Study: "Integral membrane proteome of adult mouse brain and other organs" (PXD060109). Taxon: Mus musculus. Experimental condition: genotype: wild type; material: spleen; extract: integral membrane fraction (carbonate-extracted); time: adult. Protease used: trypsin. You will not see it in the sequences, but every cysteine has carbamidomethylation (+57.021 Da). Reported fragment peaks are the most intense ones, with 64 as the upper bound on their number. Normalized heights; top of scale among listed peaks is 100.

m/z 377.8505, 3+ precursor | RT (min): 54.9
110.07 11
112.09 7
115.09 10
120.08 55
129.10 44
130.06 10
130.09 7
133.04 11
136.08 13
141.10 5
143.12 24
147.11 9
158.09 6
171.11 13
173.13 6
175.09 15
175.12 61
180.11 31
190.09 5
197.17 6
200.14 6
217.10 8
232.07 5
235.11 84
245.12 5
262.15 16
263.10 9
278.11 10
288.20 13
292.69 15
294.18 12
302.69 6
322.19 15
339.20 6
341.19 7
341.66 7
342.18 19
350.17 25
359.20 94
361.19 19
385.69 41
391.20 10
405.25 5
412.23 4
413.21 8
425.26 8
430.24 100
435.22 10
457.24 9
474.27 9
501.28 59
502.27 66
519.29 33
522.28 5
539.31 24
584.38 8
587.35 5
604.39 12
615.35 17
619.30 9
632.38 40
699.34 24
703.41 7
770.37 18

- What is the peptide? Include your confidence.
  DFVACNHLR
Reliability: high

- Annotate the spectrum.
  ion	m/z
a2	235.11
y1	175.12
imm F	120.08
y6++	385.69
y5++	350.17
y5	699.34
y4	539.31
y6	770.37
y2	288.20
imm H	110.07
imm C(cam)	133.04
y7++	435.22
b2	263.10
y3	425.26
y5-NH3++	341.66
imm R-NH3	112.09
y1-NH3	158.09
y4-NH3	522.28
Further peaks fit a co-eluting peptide: KLYNIAAPSR, charge 3, m/z 378.22; its peaks: y2 262.15, y3 359.20, b3 405.25, y4 430.24, y5 501.28, b4 519.29, b5 632.38, b6 703.41